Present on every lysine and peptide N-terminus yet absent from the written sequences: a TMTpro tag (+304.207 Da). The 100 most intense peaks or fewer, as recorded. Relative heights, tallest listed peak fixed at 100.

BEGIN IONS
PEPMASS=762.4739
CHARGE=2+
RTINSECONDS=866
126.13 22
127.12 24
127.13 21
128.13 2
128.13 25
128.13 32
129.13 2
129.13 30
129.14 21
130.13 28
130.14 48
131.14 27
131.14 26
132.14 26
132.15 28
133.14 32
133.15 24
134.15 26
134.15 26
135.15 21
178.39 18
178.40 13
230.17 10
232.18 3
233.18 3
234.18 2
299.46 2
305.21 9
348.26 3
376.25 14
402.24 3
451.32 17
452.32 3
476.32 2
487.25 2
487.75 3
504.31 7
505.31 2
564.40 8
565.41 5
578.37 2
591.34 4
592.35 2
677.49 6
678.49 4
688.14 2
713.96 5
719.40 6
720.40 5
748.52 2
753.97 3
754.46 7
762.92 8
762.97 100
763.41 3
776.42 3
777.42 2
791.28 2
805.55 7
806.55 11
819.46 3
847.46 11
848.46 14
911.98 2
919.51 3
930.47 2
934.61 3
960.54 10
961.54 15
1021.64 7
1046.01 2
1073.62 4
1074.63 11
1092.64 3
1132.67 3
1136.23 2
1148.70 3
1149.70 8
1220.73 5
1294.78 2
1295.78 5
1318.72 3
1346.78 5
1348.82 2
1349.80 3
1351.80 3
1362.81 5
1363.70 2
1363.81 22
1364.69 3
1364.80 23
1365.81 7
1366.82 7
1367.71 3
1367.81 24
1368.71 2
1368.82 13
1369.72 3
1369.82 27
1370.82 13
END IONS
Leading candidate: AQSQGALLK [0.99]
Mods: only the fixed ones | Elemental formula: C55[13C]14H120N14[15N]4O19 | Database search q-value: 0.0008 | Source protein: ATP-dependent 6-phosphofructokinase subunit alpha (PFK1, P16861) | Position in protein: 90-98 | Protein's organism: Saccharomyces cerevisiae | Order not shown by the fragments: none
Ions assigned:
reporter ion 126.13
reporter ion 127.12
reporter ion 127.13
reporter ion 128.13
reporter ion 128.13
reporter ion 128.13
reporter ion 129.13
reporter ion 129.13
reporter ion 129.14
reporter ion 130.13
reporter ion 130.14
reporter ion 131.14
reporter ion 131.14
reporter ion 132.14
reporter ion 132.15
reporter ion 133.14
reporter ion 133.15
reporter ion 134.15
reporter ion 134.15
reporter ion 135.15
tag ion 305.21
a1 348.26
b1 376.25
y1 451.32
y1+i 452.32
a2 476.32
b2 504.31
b2+i 505.31
y2 564.40
y2+i 565.41
b3 591.34
b3+i 592.35
y3 677.49
y3+i 678.49
b4 719.40
b4+i 720.40
y4 748.52
b5 776.42
b5+i 777.42
y5 805.55
a6 819.46
b6 847.46
b7 960.54
b8 1073.62
y8 1148.70

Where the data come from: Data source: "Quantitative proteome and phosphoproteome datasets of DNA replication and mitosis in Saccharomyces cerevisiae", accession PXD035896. The material is from Saccharomyces cerevisiae. The protease here was trypsin. For these spectra the fragmentation method was HCD.